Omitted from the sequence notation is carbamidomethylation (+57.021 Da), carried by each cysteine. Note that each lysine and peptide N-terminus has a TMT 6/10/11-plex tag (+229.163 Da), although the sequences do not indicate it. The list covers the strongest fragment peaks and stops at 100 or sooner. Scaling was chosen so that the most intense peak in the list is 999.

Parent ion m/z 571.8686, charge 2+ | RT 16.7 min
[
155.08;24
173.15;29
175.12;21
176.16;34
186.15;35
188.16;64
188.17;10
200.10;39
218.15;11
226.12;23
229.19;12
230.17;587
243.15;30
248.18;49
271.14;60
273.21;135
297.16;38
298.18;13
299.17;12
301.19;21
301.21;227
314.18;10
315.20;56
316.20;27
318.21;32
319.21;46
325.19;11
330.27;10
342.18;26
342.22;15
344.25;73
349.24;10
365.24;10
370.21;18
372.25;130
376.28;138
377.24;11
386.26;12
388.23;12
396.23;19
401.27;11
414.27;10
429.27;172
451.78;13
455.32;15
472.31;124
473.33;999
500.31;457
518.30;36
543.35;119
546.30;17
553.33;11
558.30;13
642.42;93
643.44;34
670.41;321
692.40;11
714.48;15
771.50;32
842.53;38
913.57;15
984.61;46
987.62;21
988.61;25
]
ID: AAGAAVPK [moderate]
Annotated peaks: 376.28 is y1, 473.33 is y2, 643.44 is y4, 714.48 is y5, 771.50 is y6, 842.53 is y7, 301.21 is b1, 372.25 is b2, 429.27 is b3, 500.31 is b4, 670.41 is b6, 455.32 is y2-H2O, 553.33 is b5-H2O, 273.21 is a1, 344.25 is a2, 401.27 is a3, 472.31 is a4, 642.42 is a6, 200.10 is internal AGA, 271.14 is internal AGAA, 299.17 is internal GAAV, 230.17 is cleaved tag

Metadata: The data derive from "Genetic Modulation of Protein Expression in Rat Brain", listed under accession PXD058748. The biological material was derived from Rattus norvegicus. Recorded for this sample: material: whole brain. The digest was prepared with trypsin. Fragment spectra were generated by HCD and measured on Orbitrap Fusion.